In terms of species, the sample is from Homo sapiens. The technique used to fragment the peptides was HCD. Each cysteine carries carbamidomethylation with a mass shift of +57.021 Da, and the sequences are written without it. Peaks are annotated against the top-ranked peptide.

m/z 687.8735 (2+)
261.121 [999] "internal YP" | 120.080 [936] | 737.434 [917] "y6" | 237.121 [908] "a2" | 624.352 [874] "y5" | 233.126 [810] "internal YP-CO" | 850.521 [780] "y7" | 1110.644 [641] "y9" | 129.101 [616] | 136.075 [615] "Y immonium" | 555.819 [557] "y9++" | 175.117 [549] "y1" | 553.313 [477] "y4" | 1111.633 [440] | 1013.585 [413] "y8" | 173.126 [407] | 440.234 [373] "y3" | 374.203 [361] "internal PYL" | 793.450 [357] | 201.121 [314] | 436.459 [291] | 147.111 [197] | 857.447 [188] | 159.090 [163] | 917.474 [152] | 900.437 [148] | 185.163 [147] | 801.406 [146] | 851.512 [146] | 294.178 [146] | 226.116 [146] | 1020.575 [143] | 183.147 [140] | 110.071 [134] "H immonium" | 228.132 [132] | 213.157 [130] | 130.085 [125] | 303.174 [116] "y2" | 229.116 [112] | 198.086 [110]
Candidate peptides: {"TYPYLLAIHQR": "99%"}
Mods: none; Error: -9.5 ppm; Bonds covered: 9 of 10; Species: Homo sapiens; Observed mass: 1373.732 Da